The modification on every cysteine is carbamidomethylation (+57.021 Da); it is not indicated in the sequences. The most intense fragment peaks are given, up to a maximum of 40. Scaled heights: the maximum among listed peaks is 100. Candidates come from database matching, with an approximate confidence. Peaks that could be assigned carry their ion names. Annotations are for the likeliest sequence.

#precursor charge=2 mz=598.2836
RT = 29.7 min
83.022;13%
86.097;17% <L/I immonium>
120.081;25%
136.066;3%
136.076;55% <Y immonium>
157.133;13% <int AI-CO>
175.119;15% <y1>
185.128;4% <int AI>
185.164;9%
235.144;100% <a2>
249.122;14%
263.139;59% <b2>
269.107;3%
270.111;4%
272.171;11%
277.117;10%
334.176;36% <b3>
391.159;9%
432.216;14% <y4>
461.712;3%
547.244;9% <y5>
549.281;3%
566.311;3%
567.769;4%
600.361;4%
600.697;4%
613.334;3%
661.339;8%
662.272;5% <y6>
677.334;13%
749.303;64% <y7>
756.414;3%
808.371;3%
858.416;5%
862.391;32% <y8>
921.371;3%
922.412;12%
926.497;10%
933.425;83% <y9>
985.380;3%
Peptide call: YVAISDDAGER 99%
Mods: none; Calculated monoisotopic mass: 1194.5517 Da; Intensity explained: 73%; Bond coverage: 7 of 10; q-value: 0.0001; Protein match: NADP-specific glutamate dehydrogenase (gdhA, P54386)

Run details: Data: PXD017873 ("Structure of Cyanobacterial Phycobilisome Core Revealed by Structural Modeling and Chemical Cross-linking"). The sample was obtained from Synechocystis sp. PCC 6803 substr. GT-S. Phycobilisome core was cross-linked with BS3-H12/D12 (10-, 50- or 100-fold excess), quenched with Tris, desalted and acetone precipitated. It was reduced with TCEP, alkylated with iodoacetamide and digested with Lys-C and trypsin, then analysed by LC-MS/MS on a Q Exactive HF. Recorded for this sample: treatment: BS3 chemical cross-linking. The digestion used trypsin. Acquisition was done on Q Exactive HF.